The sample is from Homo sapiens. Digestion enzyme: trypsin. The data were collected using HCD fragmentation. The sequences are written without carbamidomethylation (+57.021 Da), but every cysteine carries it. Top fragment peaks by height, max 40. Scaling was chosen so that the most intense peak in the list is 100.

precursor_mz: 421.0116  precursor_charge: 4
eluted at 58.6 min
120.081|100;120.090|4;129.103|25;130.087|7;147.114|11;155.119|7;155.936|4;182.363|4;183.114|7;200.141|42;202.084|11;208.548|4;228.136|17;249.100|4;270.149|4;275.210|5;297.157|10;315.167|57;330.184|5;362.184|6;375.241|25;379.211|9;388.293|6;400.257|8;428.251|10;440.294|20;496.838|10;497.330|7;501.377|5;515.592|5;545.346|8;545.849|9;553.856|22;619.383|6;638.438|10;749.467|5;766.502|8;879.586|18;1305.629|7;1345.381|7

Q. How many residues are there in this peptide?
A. Residues: 14.

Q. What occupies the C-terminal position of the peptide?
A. Lysine (K)

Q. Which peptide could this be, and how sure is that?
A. ISNLFNILQHILKK
Match probability: 0.99

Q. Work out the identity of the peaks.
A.
ion	m/z
immonium F	120.081
y1-H2O	129.103
y1-NH3	130.087
y1	147.114
b2-H2O	183.114
NL-CO internal	200.141
SN internal	202.084
NL internal	228.136
y2	275.210
b3-H2O	297.157
b3	315.167
y6-NH3++	375.241
LQH internal	379.211
y3	388.293
a4	400.257
b4	428.251
y7++	440.294
y8++	496.838
y4	501.377
y9-NH3++	545.346
y9-NH3++ iso1	545.849
y9++	553.856
y5	638.438
y6-NH3	749.467
y6	766.502
y7	879.586

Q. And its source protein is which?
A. Little elongation complex subunit 2 (ICE2, Q659A1), residues 838 to 851.

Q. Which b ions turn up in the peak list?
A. b3 and b4.

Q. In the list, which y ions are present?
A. y1, y2, y3, y4, y5, y6, y7, y8 and y9.